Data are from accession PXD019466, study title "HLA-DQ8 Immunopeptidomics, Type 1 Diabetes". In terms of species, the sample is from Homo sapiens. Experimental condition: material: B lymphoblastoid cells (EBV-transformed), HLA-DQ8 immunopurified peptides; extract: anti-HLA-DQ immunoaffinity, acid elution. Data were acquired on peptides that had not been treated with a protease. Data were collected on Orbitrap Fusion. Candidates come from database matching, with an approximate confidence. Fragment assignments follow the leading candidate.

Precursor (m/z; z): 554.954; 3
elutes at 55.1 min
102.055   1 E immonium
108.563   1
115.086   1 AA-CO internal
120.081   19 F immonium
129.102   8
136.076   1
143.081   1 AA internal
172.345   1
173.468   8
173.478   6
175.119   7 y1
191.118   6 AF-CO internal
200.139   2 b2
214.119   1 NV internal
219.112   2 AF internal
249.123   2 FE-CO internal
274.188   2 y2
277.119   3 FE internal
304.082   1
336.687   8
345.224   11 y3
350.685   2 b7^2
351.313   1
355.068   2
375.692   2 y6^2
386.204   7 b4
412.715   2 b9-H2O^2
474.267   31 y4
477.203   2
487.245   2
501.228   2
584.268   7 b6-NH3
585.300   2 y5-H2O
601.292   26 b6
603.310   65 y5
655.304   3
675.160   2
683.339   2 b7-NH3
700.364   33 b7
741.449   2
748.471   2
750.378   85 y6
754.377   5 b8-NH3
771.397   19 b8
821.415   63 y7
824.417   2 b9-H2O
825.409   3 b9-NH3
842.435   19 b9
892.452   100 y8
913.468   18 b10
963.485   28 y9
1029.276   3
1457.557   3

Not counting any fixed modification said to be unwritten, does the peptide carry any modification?
No, none to report.

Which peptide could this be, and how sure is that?
AKDATNVAAAFEEAVR [firm, 98%]

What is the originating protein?
Ras-related protein Rab-9A (RAB9A, P51151), residues 155 to 170.

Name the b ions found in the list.
b2, b4, b6, b7, b8, b9 and b10.